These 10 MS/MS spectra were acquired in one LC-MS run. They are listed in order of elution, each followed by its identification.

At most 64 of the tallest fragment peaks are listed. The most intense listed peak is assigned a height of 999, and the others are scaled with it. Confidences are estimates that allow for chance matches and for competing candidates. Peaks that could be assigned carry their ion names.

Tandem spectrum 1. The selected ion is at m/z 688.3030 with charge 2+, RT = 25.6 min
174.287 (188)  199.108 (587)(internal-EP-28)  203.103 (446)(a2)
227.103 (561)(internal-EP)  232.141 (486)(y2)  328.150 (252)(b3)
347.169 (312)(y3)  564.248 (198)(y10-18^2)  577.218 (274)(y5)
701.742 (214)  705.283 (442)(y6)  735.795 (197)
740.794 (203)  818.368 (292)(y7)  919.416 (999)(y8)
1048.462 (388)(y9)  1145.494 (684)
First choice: TEPETLQDDDGR [confident]
Formula: C54H86N16O26; Bond coverage: 7 of 11; Order not shown by the fragments: T1-P3, G11-R12

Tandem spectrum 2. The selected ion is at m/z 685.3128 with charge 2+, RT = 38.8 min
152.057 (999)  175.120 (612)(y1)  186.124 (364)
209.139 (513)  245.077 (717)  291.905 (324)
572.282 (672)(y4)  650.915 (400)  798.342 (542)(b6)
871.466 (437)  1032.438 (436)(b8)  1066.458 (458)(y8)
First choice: FREYSDAYYR [fairly confident]
Formula: C63H84N16O19; Bond coverage: 4 of 9; Order not shown by the fragments: F1-R2, E3-D6, A7-Y8

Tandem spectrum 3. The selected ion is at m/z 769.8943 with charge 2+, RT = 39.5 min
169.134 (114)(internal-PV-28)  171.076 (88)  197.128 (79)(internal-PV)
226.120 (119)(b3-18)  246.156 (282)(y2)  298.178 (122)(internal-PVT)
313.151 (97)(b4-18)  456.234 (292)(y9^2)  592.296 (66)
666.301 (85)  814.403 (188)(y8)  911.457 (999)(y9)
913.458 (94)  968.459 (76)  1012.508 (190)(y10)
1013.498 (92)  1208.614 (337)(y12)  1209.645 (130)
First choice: AATSPVTPPASTPDAR [fairly confident]
Formula: C65H107N19O24; Bond coverage: 5 of 15; Order not shown by the fragments: A1-S4, P5-V6, P9-D14, A15-R16

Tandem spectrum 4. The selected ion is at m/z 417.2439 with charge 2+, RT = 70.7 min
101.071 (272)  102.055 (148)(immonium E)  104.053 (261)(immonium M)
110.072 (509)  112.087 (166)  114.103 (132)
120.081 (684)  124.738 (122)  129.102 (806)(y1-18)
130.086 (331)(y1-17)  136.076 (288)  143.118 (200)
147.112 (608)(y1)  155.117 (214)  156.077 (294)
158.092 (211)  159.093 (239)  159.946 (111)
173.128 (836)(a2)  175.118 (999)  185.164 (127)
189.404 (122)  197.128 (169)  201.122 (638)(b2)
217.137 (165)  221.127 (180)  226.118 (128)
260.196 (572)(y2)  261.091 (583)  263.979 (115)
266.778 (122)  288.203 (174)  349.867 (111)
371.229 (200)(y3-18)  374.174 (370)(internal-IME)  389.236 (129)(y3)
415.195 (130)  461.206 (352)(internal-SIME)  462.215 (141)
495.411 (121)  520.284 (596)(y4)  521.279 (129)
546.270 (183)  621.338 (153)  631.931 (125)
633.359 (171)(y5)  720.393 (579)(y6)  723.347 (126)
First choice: LSIMEIK [confident]
Formula: C37H68N8O11S; Bond coverage: 6 of 6; Order not shown by the fragments: none

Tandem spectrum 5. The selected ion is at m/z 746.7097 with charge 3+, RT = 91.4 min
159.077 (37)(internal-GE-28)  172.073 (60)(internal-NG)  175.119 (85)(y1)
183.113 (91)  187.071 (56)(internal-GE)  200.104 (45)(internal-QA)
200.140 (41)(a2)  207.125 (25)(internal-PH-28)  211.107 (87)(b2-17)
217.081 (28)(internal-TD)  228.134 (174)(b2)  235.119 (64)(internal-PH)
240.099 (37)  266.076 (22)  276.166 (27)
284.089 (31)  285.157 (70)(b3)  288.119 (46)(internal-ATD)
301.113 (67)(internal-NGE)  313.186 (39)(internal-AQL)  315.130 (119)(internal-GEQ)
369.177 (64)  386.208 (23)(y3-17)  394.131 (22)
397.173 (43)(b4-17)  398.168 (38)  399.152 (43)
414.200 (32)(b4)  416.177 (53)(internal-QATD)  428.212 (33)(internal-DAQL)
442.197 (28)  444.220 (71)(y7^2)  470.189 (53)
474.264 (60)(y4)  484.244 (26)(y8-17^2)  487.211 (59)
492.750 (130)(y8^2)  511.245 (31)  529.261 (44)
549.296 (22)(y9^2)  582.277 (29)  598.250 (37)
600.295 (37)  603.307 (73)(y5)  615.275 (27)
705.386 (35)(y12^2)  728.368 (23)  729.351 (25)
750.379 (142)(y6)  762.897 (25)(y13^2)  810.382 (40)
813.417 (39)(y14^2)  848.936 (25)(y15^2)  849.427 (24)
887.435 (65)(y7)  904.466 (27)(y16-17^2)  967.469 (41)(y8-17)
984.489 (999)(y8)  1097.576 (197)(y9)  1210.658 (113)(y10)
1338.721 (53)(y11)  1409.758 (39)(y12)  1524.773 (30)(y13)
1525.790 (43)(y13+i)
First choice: LNGEQATDAQLLPHFEAVER [confident]
Formula: C97H152N28O33; Bond coverage: 16 of 19; Order not shown by the fragments: L1-N2, A17-E19

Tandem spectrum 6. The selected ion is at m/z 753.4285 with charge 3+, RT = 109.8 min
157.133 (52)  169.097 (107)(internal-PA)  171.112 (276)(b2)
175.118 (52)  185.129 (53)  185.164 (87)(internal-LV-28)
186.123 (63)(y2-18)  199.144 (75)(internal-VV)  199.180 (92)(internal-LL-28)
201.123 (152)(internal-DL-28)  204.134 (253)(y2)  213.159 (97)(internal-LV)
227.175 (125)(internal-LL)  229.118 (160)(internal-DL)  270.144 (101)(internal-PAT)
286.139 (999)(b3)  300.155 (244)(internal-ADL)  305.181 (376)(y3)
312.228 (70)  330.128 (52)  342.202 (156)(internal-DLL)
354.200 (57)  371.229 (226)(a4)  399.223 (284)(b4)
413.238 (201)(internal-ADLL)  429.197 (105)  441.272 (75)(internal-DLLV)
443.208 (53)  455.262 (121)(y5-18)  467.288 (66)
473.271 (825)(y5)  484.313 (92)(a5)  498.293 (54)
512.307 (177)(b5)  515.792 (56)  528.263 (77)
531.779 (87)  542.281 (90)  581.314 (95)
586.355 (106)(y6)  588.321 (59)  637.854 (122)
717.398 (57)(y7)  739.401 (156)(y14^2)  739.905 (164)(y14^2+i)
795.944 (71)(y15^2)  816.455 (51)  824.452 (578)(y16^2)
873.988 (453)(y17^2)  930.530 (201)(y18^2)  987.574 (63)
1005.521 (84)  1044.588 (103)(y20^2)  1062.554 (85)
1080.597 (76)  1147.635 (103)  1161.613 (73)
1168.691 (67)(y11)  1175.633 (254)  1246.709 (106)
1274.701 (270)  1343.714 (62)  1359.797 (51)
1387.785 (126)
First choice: VADLLVGIGHDRPVVMLPATGK [confident]
Formula: C101H172N28O28S; Bond coverage: 13 of 21; Order not shown by the fragments: V1-A2, G9-D11, R12-V15, P18-A19, G21-K22

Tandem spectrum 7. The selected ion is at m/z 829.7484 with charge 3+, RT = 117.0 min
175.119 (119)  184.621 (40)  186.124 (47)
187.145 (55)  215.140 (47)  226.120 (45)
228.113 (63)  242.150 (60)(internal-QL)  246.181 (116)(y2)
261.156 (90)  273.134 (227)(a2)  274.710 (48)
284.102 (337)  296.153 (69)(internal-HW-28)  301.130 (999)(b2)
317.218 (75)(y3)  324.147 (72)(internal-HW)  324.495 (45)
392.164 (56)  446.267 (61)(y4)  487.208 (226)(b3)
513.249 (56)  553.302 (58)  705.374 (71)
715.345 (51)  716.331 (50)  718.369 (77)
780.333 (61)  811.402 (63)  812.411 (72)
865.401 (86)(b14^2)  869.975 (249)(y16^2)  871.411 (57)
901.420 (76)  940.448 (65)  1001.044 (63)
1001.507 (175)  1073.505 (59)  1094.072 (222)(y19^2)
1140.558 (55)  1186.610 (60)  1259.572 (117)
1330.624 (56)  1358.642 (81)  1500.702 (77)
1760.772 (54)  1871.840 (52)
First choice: YHWFDIRPADEEVAAQLEAVK [fairly confident]
Formula: C114H167N29O34; Bond coverage: 7 of 20; Order not shown by the fragments: Y1-H2, F4-D5, I6-A14, A15-L17, V20-K21

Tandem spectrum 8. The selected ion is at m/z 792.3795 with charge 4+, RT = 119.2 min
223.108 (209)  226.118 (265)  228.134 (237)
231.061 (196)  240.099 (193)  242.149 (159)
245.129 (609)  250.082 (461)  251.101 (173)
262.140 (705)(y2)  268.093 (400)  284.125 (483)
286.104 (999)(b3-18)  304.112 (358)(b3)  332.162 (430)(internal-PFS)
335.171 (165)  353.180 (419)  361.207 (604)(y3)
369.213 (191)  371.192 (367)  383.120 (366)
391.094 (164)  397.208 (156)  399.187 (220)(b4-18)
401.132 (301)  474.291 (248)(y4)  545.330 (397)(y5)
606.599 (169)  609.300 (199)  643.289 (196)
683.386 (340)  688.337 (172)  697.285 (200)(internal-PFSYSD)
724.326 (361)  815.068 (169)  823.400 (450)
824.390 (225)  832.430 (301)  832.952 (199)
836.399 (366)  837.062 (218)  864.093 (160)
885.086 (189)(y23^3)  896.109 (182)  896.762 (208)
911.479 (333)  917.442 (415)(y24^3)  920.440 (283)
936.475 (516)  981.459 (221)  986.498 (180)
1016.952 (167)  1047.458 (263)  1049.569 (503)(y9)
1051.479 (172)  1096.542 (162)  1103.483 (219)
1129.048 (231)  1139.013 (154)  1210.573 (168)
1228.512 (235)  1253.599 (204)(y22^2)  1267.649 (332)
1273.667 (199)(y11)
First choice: ESSIPFSYSDGKEVM(ox)GYSHDYLLAIVDK [fairly confident]
Formula: C142H212N32O48S; Bond coverage: 10 of 27; Order not shown by the fragments: E1-S3, S7-Y17, S18-H19, D20-L23, D27-K28

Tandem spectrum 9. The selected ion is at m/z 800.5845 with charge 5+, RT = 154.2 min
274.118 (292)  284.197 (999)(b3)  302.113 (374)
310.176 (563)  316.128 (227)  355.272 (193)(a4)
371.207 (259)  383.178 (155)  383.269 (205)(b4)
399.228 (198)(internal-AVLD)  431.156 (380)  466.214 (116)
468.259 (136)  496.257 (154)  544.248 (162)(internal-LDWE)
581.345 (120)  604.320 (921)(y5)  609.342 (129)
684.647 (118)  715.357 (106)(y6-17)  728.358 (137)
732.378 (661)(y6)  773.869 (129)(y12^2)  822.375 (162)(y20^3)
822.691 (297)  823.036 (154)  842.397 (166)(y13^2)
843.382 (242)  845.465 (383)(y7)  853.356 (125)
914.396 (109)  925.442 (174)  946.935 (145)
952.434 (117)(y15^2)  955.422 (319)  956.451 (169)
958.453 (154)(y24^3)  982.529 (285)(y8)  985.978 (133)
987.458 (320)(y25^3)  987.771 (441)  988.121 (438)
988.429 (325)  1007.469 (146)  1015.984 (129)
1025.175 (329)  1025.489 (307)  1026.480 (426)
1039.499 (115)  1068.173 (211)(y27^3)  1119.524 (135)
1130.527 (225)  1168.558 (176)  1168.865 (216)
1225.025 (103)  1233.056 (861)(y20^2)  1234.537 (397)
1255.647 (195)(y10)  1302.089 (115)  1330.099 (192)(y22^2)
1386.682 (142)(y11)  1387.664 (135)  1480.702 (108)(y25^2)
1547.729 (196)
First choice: VLAVLDWELSTLGHPMADFGYHC(cam)MSWHIQPGQFR [fairly confident]
Formula: C183H264N48O48S3; Bond coverage: 16 of 33; Order not shown by the fragments: V1-A3, L5-W7, E8-L9, T11-L12, G13-H14, P15-F19, G20-Y21, S25-W26, P30-R34

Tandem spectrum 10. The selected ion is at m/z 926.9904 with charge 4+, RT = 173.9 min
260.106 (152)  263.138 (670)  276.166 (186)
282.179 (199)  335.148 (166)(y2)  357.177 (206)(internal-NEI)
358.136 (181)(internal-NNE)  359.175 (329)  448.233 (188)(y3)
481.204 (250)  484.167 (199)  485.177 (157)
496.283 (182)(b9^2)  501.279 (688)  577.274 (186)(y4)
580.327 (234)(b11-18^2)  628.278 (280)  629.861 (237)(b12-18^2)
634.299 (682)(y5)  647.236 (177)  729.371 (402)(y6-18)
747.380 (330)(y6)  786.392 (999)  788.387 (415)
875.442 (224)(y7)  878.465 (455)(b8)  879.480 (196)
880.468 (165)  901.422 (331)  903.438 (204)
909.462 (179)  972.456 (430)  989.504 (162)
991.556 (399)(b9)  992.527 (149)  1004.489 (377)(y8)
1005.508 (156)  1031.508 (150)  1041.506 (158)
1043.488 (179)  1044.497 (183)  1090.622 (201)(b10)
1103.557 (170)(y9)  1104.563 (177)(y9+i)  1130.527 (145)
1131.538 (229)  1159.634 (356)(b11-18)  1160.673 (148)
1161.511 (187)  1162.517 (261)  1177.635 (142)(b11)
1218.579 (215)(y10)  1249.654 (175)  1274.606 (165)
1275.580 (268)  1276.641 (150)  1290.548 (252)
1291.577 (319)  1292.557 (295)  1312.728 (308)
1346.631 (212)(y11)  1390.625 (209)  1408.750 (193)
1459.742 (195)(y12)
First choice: (pyro)-QAIRPDTILVSVMLVNNEIGVIQDVEQIGEIC(cam)R [fairly confident]
Formula: C160H270N44O52S2; Bond coverage: 15 of 32; Order not shown by the fragments: Q1-I8, V12-V21, C32-R33
Likely co-fragmented peptide: NMITGAAQMDGAILVC(cam)SAADGPMPQTR, 3+, precursor 926.10. Ions: 276.17 (y2), 359.18 (b3), 501.28 (y4), 786.39 (y7), 901.42 (y8), 972.46 (y9), 1043.49 (y10), 1130.53 (y11), 1290.55 (y12)

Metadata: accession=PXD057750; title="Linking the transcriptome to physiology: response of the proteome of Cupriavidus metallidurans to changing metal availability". Biological source: Cupriavidus metallidurans CH34. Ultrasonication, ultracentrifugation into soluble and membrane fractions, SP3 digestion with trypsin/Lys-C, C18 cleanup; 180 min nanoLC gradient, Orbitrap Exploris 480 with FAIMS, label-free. Recorded for this sample: medium: Tris-buffered mineral salt medium with sodium gluconate. The sample was digested using trypsin. Setup: Orbitrap Exploris 480, HCD.